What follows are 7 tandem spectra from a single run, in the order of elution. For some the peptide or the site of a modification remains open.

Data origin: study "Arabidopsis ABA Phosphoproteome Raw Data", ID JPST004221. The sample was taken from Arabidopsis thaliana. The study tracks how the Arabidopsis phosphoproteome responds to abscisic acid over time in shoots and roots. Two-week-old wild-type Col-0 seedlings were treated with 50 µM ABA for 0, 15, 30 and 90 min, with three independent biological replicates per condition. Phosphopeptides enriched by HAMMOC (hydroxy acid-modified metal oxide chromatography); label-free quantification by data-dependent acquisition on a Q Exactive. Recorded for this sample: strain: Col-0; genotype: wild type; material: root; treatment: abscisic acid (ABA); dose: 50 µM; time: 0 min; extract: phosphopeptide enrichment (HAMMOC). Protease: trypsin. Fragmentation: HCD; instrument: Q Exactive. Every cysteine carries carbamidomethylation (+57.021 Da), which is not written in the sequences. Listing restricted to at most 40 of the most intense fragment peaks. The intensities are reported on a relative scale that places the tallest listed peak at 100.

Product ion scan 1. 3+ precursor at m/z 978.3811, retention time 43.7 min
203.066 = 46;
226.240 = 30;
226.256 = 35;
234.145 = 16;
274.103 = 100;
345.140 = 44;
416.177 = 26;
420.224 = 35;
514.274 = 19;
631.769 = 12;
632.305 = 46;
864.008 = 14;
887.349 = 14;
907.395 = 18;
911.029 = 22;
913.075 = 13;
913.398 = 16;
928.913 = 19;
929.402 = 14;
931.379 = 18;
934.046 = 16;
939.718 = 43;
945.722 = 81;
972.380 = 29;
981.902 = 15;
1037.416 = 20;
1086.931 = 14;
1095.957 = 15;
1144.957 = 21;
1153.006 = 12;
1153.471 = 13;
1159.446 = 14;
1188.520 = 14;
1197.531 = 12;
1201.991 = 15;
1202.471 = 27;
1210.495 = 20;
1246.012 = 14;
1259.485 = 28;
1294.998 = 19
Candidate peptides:
1. SDAAANDVETSGEHNRPDTS(ph)S(ph)PDWSK [outside chance, 30%]
2. SDAAANDVETS(ph)GEHNRPDTSS(ph)PDWSK [outside chance, 25%]
3. SDAAANDVETSGEHNRPDT(ph)SS(ph)PDWSK [outside chance, 15%]
4. SDAAANDVETS(ph)GEHNRPDTS(ph)SPDWSK [outside chance, 5%]
5. something unlisted [outside chance, 25%]
The peaks do not settle the modification site.
Labelled peaks for the leading candidate: 203.066: b2; 234.145: y2; 274.103: b3; 345.140: b4; 416.177: b5; 420.224: y3; 632.305: y5; 887.349: y23+++; 911.029: y24+++; 931.379: y16-H3PO4++; 945.722: parent-H3PO4+++; 972.380: parent-H2O+++; 981.902: y17-H3PO4++; 1095.957: y19-H3PO4++; 1144.957: y19++; 1153.471: y20-H3PO4++; 1202.471: y20++; 1210.495: y21-H3PO4++; 1246.012: y22-H3PO4++; 1259.485: y21++; 1294.998: y22++

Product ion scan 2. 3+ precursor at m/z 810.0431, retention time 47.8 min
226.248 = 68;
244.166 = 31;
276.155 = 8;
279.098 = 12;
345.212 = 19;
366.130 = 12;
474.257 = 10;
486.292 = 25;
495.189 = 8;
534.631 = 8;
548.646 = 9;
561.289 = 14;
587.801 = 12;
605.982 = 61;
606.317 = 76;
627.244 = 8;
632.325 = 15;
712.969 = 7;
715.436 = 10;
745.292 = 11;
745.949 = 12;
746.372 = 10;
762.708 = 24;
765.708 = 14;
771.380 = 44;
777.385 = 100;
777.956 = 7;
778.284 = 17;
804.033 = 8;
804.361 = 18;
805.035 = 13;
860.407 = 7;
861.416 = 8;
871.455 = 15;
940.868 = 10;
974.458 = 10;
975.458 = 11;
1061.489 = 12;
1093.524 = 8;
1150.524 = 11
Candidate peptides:
1. KNAELTVDTS(ph)DSEDQTKPLEK [uncertain, 50%]
2. KNAELTVDT(ph)SDSEDQTKPLEK [outside chance, 30%]
3. KNAELTVDTSDS(ph)EDQTKPLEK [outside chance, 5%]
The peaks do not settle the modification site.
Labelled peaks for the leading candidate: 276.155: y2; 486.292: y4; 587.801: y10++; 715.436: y6; 777.385: parent-H3PO4+++; 804.033: parent-H2O+++; 804.361: parent-NH3+++; 871.455: b8; 1150.524: y20++

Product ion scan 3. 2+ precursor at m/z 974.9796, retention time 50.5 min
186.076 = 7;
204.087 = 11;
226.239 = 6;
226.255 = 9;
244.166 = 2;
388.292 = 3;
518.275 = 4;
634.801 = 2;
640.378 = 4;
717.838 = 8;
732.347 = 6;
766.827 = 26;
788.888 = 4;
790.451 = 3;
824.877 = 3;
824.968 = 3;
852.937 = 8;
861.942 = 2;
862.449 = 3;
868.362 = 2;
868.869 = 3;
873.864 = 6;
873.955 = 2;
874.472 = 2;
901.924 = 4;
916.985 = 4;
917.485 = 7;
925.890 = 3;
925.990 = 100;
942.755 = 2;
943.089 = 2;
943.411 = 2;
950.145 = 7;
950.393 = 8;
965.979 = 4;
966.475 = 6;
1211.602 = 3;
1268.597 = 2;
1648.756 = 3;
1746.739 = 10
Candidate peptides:
1. SDS(ph)NRETVVAAVHDLKK [favoured, 65%]
2. S(ph)DSNRETVVAAVHDLKK [outside chance, 15%]
3. SDSNRET(ph)VVAAVHDLKK [outside chance, 5%]
The peaks do not settle the modification site.
Labelled peaks for the leading candidate: 388.292: y3; 640.378: y5; 732.347: b14-H3PO4++; 788.888: b15-H3PO4++; 790.451: y14++; 824.968: y15-H3PO4++; 852.937: b16-H3PO4++; 873.955: y15++; 901.924: b16++; 925.990: parent-H3PO4++; 965.979: parent-H2O++; 966.475: parent-NH3++; 1211.602: b12-H3PO4

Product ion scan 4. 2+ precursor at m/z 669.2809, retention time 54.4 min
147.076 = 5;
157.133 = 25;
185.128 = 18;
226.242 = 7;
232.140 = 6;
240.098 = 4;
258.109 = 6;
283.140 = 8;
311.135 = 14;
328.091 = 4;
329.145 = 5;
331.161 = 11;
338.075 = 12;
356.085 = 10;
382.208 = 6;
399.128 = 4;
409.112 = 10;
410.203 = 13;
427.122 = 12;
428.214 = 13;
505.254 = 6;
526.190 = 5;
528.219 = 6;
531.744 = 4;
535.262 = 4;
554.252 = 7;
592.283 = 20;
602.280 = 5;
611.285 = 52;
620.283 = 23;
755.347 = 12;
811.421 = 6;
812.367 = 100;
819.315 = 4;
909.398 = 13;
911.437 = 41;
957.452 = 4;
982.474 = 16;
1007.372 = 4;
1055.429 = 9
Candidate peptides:
1. S(ph)STAVGYSSWGR [uncertain, 50%]
2. SS(ph)TAVGYSSWGR [uncertain, 45%]
The peaks do not settle the modification site.
Labelled peaks for the leading candidate: 232.140: y2; 258.109: b3-H3PO4; 328.091: a3; 329.145: b4-H3PO4; 338.075: b3-H2O; 356.085: b3; 399.128: a4; 409.112: b4-H2O; 427.122: b4; 428.214: b5-H3PO4; 505.254: y4; 526.190: b5; 592.283: y5; 755.347: y6; 812.367: y7; 911.437: y8; 982.474: y9

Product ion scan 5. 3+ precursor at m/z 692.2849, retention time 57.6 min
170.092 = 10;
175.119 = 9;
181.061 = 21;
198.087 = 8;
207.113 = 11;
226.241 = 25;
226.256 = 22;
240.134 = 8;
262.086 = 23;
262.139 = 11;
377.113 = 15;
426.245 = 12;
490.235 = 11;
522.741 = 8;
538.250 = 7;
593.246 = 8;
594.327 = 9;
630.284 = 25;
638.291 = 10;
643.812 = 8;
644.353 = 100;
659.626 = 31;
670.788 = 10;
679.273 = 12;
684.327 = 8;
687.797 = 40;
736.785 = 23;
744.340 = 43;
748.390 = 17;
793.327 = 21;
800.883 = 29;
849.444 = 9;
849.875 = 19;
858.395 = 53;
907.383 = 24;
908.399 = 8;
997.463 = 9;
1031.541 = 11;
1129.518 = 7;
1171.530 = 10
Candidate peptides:
1. NM(ox)DLLDSQLS(ph)DDDGRER [favoured, 75%]
2. NM(ox)DLLDS(ph)QLSDDDGRER [outside chance, 15%]
The peaks do not settle the modification site.
Labelled peaks for the leading candidate: 175.119: y1; 198.087: b2-CH4SO; 262.086: b2; 377.113: b3; 522.741: y9-H3PO4++; 630.284: y11-H3PO4++; 659.626: parent-H3PO4+++; 679.273: y11++; 687.797: y12-H3PO4++; 736.785: y12++; 744.340: y13-H3PO4++; 793.327: y13++; 800.883: y14-H3PO4++; 849.875: y14++; 858.395: y15-H3PO4++; 907.383: y15++

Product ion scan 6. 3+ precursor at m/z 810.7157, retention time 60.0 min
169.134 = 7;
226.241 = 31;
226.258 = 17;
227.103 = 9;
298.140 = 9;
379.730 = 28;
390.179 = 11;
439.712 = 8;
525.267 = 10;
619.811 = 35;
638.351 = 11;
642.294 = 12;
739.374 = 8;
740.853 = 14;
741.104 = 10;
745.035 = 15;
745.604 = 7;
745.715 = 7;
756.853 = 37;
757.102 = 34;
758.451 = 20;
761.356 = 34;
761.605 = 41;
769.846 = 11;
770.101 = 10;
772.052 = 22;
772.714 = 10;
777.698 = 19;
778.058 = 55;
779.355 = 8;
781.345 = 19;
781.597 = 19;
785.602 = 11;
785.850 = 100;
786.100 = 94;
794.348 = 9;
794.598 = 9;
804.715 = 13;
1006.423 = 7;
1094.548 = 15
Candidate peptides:
1. VPEAQITNSAT(ph)PTTT(ph)PRSTGLK [outside chance, 20%]
2. VPEAQITNS(ph)ATPTTT(ph)PRSTGLK [outside chance, 10%]
3. VPEAQITNSAT(ph)PT(ph)TTPRSTGLK [outside chance, 5%]
4. VPEAQITNS(ph)ATPT(ph)TTPRSTGLK [outside chance, 5%]
5. something unlisted [uncertain, 60%]
The peaks do not settle the modification site.
Labelled peaks for the leading candidate: 169.134: a2; 298.140: int(PEA); 379.730: y7++; 525.267: b5; 619.811: y11++; 638.351: b6; 758.451: y7; 777.698: y21+++; 778.058: parent-H3PO4+++; 804.715: parent-H2O+++; 1094.548: b11-H3PO4

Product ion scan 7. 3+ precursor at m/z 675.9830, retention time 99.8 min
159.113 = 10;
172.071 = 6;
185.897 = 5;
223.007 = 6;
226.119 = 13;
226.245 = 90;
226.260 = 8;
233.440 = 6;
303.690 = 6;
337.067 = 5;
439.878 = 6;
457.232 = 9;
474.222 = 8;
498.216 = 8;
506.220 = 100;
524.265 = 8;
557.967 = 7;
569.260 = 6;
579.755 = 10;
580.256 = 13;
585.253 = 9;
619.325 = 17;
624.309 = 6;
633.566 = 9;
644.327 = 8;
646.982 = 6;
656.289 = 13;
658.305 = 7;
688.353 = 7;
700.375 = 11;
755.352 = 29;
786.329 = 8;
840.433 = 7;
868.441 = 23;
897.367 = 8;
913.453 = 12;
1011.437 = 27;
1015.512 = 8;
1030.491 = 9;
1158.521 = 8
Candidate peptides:
1. SPEEAAAVLFPQS(ph)PSM(ox)LR [probable, 90%]
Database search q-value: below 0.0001 | Stretches of unproven order: S1-A6, P11-Q12, P14-R18
Labelled peaks: 226.119: int(PQ); 457.232: y8-H3PO4++; 474.222: y8-CH4SO++; 506.220: y8++; 569.260: int(PEEAAA); 579.755: y9++; 580.256: y9++ 13C; 585.253: b6; 619.325: y5; 656.289: b7; 688.353: y6-H3PO4; 755.352: b8; 786.329: y6; 868.441: b9; 897.367: y7-NH3; 913.453: y8-H3PO4; 1011.437: y8; 1015.512: b10